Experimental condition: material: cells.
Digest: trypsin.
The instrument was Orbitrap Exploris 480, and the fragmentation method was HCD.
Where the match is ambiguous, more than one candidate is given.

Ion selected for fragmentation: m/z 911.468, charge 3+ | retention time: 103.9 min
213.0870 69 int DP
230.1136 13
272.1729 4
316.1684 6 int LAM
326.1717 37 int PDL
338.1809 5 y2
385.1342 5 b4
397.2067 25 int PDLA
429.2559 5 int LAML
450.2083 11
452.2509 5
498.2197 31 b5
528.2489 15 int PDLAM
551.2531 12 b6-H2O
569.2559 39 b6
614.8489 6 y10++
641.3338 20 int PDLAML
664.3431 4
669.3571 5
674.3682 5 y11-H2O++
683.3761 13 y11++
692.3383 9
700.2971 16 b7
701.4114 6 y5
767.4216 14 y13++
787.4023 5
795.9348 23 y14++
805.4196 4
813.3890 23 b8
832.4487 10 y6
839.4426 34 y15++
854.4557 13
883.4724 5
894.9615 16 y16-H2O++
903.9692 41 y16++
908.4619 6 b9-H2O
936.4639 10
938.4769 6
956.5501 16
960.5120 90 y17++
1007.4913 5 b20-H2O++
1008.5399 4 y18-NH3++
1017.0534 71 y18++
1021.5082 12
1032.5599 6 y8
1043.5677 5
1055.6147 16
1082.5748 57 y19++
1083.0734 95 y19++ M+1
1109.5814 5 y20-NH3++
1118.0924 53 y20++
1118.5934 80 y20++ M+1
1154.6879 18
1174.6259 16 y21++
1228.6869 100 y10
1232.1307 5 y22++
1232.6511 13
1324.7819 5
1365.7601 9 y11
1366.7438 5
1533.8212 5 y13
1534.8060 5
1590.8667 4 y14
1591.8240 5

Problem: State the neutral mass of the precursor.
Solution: From (m/z − 1.00728) × 3 we get 2731.382 Da.

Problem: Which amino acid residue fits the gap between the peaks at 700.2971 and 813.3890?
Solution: The match is leucine or isoleucine (L/I): gap 113.0919, residue mass 113.0841.

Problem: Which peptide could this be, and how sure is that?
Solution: GDPDLAMLIESGPAHPVSLMHLIYR (99%)